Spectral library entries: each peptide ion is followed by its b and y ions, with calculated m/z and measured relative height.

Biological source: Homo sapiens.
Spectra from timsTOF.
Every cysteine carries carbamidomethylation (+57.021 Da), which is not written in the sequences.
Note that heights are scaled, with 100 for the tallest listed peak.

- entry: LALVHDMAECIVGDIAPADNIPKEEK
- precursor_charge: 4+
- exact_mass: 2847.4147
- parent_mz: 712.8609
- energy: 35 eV
MZ	I %	ion
298.213	31	b3
522.272	38	y9++
533.293	35	y4
534.340	60	b5
570.762	31	b10++
570.798	100	y10++
606.317	43	y11++
630.346	52	y5
649.367	34	b6
705.349	26	b13++
743.430	35	y6
748.883	59	y14++
780.407	29	b7
798.417	46	y15++
851.444	31	b8
857.473	48	y7
972.500	8	y8
980.487	42	b9
1043.537	24	y9
1140.518	32	b10
1140.589	46	y10
1211.627	29	y11
1253.602	13	b11
//

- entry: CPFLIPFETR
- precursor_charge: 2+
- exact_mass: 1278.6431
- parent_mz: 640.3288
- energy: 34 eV
MZ	I %	ion
405.159	100	b3
518.243	15	b4
631.327	39	b5
649.330	99	y5
762.414	61	y6
875.499	38	y7
1022.567	22	y8
//

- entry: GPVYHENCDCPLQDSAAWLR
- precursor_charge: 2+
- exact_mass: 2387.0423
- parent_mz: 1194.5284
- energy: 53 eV
MZ	I %	ion
417.213	45	b4
474.282	99	y3
554.272	70	b5
616.357	56	y5
683.315	67	b6
703.389	21	y6
797.358	49	b7
818.416	100	y7
1072.415	38	b9
//

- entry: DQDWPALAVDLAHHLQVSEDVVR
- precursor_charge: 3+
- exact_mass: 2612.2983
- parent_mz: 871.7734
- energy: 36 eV
MZ	I %	ion
359.120	100	b3
545.199	20	b4
809.421	78	y14++
826.373	28	b7
858.955	92	y15++
894.474	97	y16++
897.410	39	b8
931.484	78	y8
1035.061	60	y19++
1170.566	65	b21++
1181.627	51	y10
//